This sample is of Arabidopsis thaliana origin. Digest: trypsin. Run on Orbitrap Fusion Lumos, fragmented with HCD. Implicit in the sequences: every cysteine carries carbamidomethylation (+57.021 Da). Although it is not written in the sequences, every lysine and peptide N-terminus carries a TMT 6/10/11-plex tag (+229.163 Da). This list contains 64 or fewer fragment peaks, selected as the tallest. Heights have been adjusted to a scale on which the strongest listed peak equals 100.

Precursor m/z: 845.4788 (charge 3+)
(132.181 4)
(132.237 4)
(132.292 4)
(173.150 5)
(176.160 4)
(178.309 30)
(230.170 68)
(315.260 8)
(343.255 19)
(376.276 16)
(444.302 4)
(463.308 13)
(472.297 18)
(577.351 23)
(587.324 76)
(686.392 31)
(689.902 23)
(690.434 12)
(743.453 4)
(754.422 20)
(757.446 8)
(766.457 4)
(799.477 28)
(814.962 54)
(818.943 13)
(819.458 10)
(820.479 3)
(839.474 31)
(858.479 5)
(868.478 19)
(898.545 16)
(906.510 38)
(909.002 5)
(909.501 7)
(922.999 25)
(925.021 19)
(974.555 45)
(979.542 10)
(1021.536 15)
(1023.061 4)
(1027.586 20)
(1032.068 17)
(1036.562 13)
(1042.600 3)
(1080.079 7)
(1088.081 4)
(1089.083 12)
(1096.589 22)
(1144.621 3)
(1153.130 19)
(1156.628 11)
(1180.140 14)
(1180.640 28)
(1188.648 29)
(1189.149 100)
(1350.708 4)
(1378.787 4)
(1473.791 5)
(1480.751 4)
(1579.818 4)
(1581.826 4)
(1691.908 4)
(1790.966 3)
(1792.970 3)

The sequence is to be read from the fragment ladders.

The uncharged mass of the precursor at m/z 845.4788 (3+) is 2533.415 Da.

y series, read from the C-terminus, starting from water plus a proton (19.018):
y1 376.276: +357.258 = K(+229.16)
y2 463.308: +87.032 = S
y3 577.351: +114.043 = N
y4 690.434: +113.083 = L/I
y6 906.510: +216.076 = a mass that would fit D + T, or E + S
y7 1021.536: +115.026 = D
y8 1378.787: +357.251 = K(+229.16)
MH+ exceeds the last y ion by 1155.63, corresponding to residues left unassigned

b ladder, starting at 1.007 for a proton, read from the N-terminus:
b1 343.255: +342.248 = L/I with the terminal +229.16
b2 472.297: +129.042 = E
b3 587.324: +115.027 = D
b4 686.392: +99.068 = V
b5 799.477: +113.085 = L/I
b6 898.545: +99.068 = V
b7 1027.586: +129.041 = E
b8 1156.628: +129.042 = E

Reading, N- to C-terminus: LEDVLVEEKD<216.076>LNSK (unresolved stretches are given as masses). Read L as L or I.

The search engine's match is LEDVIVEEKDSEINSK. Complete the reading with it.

SE weighs 216.075, for the gap of 216.076.
Calculated mass 2533.410 Da; observed 2533.415 Da.

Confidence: secure
Ion assignments: y1 = 376.276 | y2 = 463.308 | y3 = 577.351 | y4 = 690.434 | y6 = 906.510 | y7 = 1021.536 | y8 = 1378.787 | y8++ = 689.902 | y9++ = 754.422 | y10++ = 818.943 | y11++ = 868.478 | y12++ = 925.021 | y13++ = 974.555 | y14++ = 1032.068 | y15++ = 1096.589 | b1 = 343.255 | b2 = 472.297 | b3 = 587.324 | b4 = 686.392 | b5 = 799.477 | b6 = 898.545 | b7 = 1027.586 | b8 = 1156.628 | b9++ = 757.446 | b10++ = 814.962 | b11++ = 858.479 | b12++ = 922.999 | b13++ = 979.542 | b14++ = 1036.562 | b15++ = 1080.079 | y14-H2O++ = 1023.061 | y15-NH3++ = 1088.081 | a1 = 315.260 | a2 = 444.302 | prec-H2O+++ = 839.474 | cleaved tag = 230.170